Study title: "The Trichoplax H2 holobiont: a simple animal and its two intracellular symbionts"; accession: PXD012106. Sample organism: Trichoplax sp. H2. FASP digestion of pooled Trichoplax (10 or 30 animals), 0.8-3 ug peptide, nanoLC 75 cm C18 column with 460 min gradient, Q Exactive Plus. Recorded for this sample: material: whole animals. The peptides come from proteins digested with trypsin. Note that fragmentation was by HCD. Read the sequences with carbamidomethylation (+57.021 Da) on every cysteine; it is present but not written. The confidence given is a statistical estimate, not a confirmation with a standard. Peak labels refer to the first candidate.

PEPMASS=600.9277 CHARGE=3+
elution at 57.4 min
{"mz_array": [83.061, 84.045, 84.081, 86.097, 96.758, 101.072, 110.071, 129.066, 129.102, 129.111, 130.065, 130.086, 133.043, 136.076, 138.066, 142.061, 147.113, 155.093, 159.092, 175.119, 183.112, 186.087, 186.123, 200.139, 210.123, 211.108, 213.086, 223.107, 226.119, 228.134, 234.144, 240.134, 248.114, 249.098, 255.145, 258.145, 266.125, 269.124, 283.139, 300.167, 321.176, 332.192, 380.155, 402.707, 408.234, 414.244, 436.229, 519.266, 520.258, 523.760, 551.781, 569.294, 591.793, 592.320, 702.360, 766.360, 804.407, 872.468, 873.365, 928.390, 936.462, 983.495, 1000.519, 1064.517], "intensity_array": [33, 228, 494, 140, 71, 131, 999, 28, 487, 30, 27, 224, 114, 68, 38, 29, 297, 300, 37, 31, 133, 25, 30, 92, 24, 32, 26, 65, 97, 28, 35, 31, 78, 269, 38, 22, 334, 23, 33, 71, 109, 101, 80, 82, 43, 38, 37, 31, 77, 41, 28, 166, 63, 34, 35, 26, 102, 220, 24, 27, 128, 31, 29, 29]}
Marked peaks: y(1) +K at 147.113; y(3) +WW at 519.266; y(6) +CGH at 873.365; b(2) +KG at 186.123; b(3) +N at 300.167; b(8) at 928.390; y(1)-H2O at 129.102; y(1)-NH3 at 130.086; b(3)-NH3 at 283.139; int GNP at 269.124; imm Q-NH3 at 84.045; imm K-NH3 at 84.081; imm Q at 101.072; imm H at 110.071; imm C(cam) at 133.043; imm W at 159.092
Candidates, best first:
* KGNPQQCDCGHWWK	90%
Formula: C77H109N25O22S2
Explained intensity: 47%
Protein: Cytochrome c oxidase subunit 5B, mitochondrial (TRIADDRAFT_64068, B3S274)
Stretches of unproven order: K1-G2, P4-D8, C9-H11